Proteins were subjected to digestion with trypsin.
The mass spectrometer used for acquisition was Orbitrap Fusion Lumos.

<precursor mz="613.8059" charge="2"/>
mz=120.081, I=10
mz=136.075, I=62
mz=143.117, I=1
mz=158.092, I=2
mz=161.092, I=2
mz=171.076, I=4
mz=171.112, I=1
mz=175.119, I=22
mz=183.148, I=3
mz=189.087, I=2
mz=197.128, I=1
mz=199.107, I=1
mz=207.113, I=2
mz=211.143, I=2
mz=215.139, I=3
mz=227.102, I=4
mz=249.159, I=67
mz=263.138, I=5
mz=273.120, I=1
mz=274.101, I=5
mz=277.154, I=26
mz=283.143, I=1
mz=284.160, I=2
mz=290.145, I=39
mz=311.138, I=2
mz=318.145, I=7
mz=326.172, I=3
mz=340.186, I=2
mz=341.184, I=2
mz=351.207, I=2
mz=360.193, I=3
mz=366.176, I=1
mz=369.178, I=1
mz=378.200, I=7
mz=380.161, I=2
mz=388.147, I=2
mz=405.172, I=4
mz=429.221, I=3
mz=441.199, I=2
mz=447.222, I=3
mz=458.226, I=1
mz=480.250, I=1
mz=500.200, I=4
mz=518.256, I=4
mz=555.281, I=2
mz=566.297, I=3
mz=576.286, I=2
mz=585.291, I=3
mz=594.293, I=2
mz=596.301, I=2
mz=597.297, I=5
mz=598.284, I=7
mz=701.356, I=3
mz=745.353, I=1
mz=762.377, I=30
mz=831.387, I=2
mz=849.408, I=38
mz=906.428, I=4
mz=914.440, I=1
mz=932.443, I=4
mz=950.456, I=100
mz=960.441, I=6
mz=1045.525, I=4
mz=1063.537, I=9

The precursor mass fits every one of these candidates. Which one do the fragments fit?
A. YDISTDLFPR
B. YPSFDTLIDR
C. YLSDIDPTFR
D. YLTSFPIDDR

Answer: D
Matched fragment ions of the b and y series: 2 for A, 3 for B, 4 for C and 10 for D.

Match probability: 0.99
Identified fragments: imm(F) 120.081; imm(Y) 136.075; y1-NH3 158.092; TS-CO internal 161.092; TS-H2O internal 171.076; y1 175.119; PI-CO internal 183.148; TS internal 189.087; LT-H2O internal 197.128; PI internal 211.143; LT internal 215.139; a2 249.159; y2-NH3 273.120; b2 277.154; y2 290.145; PID internal 326.172; b3-H2O 360.193; b3 378.200; y3-NH3 388.147; y3 405.172; PIDD internal 441.199; b4-H2O 447.222; y4 518.256; b5-H2O 594.293; y5-H2O 597.297; y5-NH3 598.284; y6-NH3 745.353; y6 762.377; y7 849.408; y8-H2O 932.443; y8 950.456; y9-H2O 1045.525; y9 1063.537